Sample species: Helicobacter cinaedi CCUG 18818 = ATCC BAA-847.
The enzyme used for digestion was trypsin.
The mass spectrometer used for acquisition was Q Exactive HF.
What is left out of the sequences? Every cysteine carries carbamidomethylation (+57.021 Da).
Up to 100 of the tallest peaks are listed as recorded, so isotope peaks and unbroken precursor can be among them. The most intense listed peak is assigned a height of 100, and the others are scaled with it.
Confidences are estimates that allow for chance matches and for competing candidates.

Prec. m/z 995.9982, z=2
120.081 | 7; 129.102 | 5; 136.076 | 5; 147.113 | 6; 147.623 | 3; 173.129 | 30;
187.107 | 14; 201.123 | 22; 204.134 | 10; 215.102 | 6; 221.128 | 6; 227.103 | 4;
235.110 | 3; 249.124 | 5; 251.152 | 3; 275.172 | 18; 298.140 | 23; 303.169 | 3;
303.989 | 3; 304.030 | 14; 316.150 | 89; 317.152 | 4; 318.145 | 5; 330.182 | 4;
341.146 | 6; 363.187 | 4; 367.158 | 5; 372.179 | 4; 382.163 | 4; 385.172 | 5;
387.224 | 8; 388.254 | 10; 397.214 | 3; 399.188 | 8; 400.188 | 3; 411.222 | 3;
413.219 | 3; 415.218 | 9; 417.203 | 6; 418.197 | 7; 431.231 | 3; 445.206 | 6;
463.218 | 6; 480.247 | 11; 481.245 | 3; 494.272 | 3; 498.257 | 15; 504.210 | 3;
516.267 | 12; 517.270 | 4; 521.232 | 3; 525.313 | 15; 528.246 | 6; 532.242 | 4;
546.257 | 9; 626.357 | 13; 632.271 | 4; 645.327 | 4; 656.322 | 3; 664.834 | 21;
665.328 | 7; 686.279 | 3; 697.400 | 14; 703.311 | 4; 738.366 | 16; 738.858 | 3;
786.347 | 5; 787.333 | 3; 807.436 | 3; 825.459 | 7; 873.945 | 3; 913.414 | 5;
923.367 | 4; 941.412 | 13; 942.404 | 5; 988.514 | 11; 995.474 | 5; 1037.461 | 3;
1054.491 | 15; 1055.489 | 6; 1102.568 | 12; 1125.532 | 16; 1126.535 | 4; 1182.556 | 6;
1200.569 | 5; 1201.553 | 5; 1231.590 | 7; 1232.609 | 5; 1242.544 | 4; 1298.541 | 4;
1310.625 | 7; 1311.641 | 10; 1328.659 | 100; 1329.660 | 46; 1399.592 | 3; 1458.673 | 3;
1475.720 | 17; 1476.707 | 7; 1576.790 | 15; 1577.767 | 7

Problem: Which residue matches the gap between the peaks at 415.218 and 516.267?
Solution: For a gap of 101.049, the match is threonine (T), with residue mass 101.048.

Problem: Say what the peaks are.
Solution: y12 at 1328.659; b3 at 316.150; y12 isotope at 1329.660; a2 at 173.129; b3-H2O at 298.140; b2 at 201.123; y12^2+ at 664.834; y3 at 275.172; y13 at 1475.720; y13^2+ at 738.366; b5-H2O at 498.257; y14 at 1576.790; y5 at 525.313; y2-NH3 at 187.107; y7 at 697.400; y6 at 626.357; b5 at 516.267; y10 at 1102.568; y9 at 988.514; y12-NH3 at 1311.641; y4 at 388.254; y2 at 204.134; b4 at 415.218; a4 at 387.224; y8 at 825.459; y11 at 1231.590; Imm-F at 120.081; int(DV) at 215.102; int(TF-CO) at 221.128; int(PEN) at 341.146; y1 at 147.113; int(DVTF) at 463.218; y1-H2O at 129.102; int(TF) at 249.124; Imm-Y at 136.076; b3 isotope at 317.152; int(PE) at 227.103; b5 isotope at 517.270; int(PENYQ) at 632.271; b6-H2O at 645.327; b4-H2O at 397.214; int(HL) at 251.152; y12-NH3^2+ at 656.322; y8-H2O at 807.436; int(PENY) at 504.210

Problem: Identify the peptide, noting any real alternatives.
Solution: {"SIDVTFPENYQATHLAGK": "99%"}